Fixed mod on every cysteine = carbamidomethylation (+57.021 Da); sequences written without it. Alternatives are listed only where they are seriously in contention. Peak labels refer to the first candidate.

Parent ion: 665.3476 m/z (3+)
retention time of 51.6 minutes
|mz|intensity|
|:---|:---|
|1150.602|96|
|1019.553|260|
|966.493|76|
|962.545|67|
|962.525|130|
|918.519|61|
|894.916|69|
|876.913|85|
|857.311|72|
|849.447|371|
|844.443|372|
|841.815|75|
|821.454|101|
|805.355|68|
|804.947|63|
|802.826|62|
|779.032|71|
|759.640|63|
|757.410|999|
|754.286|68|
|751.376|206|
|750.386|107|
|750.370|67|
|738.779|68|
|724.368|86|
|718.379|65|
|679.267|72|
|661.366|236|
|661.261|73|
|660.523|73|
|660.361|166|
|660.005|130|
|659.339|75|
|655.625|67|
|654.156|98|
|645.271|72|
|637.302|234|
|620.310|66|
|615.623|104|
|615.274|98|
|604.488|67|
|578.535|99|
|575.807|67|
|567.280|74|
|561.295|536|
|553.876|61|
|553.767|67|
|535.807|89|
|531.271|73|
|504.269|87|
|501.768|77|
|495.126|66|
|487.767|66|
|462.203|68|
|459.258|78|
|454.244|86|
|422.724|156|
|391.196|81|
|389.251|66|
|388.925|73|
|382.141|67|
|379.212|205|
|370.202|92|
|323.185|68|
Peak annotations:
mz,ion
389.251,y3+ +TLR
504.269,y4+ +D
561.295,y5+ +G
660.361,y6+ +V
757.410,y7+ +P
379.212,y7++
844.443,y8+ +S
422.724,y8++
637.302,b6+
750.386,b7+ +I
849.447,b8+ +V
962.545,b9+ +L
1019.553,b10+ +G
1150.602,b11+ +M
575.807,b11++
370.202,y7-H2O++
501.768,b10-NH3++
567.280,b11-NH3++
821.454,a8+
659.339,precursor-H2O+++
Peptide matches:
1. SANNLHIVLGMSPVGDTLR (very strong)
Chemical formula: C85H144N26O27S | Mass error: -10.3 ppm | Share of listed intensity explained: 54% | Backbone bonds with an ion: 11 of 18 | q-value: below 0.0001 | Stretches of unproven order: S1-H6, T17-R19

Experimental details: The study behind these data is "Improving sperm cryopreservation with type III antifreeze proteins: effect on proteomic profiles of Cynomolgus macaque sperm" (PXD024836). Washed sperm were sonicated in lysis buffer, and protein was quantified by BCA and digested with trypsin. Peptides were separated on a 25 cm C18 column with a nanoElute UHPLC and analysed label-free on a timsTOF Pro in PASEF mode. The sample: organism: Macaca fascicularis; material: sperm. Enzymatic digestion was performed using trypsin. The experiment used timsTOF Pro as its mass spectrometer.